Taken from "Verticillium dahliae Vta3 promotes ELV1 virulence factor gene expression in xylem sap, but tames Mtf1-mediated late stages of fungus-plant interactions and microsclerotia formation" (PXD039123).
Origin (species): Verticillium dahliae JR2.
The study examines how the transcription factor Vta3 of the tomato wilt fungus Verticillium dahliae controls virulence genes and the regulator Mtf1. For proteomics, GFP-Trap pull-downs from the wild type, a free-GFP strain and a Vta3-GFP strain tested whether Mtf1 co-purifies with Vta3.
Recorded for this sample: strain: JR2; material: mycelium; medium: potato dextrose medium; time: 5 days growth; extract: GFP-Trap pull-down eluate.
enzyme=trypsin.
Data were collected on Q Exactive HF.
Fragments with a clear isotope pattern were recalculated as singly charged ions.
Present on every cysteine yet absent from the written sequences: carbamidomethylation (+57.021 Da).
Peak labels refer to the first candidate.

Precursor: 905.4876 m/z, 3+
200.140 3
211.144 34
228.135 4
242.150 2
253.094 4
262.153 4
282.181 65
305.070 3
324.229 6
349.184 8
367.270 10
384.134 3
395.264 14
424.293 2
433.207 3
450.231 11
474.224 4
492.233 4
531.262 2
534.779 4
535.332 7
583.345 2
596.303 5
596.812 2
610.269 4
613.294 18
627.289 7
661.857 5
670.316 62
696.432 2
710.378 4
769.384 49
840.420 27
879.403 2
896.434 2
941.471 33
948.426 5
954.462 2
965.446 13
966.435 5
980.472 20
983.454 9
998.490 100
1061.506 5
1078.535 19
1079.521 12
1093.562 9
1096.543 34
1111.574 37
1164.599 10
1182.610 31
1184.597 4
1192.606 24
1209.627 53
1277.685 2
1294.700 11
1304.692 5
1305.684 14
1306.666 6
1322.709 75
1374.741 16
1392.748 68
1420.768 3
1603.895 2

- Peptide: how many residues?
  Length: 26 residues.

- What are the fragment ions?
  a2 200.140
int LP 211.144
b2 228.135
int ALG 242.150
int DH 253.094
y2 262.153
int PIA 282.181
int LLP 324.229
y3 349.184
int LPIA 395.264
y4-NH3 433.207
y4 450.231
b9(2+) 492.233
int PATSIL 583.345
y5 613.294
b5 627.289
b12(2+) 661.857
y6 670.316
y7 769.384
y8 840.420
b8-NH3 879.403
b8 896.434
y9 941.471
b9-H2O 965.446
b9-NH3 966.435
y10-H2O 980.472
b9 983.454
y10 998.490
b10-H2O 1078.535
b10-NH3 1079.521
y11-H2O 1093.562
b10 1096.543
y11 1111.574
y12-H2O 1164.599
y12 1182.610
b11-NH3 1192.606
b11 1209.627
y13-H2O 1277.685
b12-H2O 1304.692
b12-NH3 1305.684
b12 1322.709
y14-H2O 1374.741
y14 1392.748
b15 1603.895

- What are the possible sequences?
  1. QVFDHPATSILLPIALGTAVGYTSSR - 0.99